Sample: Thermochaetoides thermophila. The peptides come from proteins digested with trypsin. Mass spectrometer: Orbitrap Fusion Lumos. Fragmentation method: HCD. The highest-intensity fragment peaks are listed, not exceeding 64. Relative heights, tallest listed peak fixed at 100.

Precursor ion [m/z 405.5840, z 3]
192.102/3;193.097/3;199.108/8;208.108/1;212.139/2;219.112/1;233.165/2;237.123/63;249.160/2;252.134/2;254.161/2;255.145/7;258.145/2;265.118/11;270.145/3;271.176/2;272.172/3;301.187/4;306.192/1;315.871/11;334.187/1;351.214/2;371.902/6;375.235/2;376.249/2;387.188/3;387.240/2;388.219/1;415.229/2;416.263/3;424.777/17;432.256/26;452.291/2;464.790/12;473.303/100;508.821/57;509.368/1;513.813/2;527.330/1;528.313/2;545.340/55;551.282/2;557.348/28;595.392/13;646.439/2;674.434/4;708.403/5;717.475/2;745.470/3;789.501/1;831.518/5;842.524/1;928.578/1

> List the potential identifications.
TPAPPRPLIPR
Chance of being right: 99%
Alternatives: none found

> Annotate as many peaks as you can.
199.108 -> b2 | 252.134 -> b3-H2O | 254.161 -> y2-H2O | 255.145 -> y2-NH3 | 270.145 -> b3 | 272.172 -> y2 | 315.871 -> y8 3+ | 351.214 -> int(PPR) | 371.902 -> y10 3+ | 376.249 -> y6 2+ | 416.263 -> y7-NH3 2+ | 424.777 -> y7 2+ | 464.790 -> y8-NH3 2+ | 473.303 -> y8 2+ | 508.821 -> y9 2+ | 557.348 -> y10 2+ | 595.392 -> y5 | 674.434 -> int(PPRPLI) | 831.518 -> y7-NH3 | 928.578 -> y8-NH3